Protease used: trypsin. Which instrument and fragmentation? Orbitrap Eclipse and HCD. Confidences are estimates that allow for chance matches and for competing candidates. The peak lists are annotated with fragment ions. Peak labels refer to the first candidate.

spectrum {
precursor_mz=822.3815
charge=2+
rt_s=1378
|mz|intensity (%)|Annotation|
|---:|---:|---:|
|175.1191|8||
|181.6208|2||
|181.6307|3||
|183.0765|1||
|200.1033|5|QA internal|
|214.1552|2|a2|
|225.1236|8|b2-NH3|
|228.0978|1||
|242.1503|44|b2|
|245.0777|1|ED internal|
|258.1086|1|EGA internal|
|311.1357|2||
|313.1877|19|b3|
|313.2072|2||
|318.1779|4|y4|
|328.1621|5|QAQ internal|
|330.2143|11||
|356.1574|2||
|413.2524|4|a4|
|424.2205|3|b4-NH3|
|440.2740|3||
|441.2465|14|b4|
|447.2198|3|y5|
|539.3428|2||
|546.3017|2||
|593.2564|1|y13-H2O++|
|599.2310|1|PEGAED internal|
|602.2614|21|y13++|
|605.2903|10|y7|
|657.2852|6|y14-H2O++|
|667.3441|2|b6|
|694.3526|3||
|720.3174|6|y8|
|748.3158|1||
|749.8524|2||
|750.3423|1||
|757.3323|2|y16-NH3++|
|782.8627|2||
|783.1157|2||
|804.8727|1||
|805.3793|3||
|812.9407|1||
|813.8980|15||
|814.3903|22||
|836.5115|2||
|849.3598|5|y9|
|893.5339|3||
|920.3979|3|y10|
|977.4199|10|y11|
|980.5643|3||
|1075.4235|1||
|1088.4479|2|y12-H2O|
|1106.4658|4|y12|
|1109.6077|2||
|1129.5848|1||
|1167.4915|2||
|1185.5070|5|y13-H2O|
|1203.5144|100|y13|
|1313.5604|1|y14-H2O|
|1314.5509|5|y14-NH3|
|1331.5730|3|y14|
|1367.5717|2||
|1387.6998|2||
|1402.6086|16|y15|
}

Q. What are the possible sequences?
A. {"LQAQPEGAEDGTEGGGK": "99%"}

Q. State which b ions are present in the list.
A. b2, b3, b4 and b6.

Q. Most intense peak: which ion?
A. At m/z 1203.5144 the ion is y13, which denotes the last 13 residues (PEGAEDGTEGGGK), charge 1+.

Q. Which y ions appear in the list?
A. y4, y5, y7, y8, y9, y10, y11, y12, y13, y14 and y15.

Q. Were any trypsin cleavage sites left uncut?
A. No, none.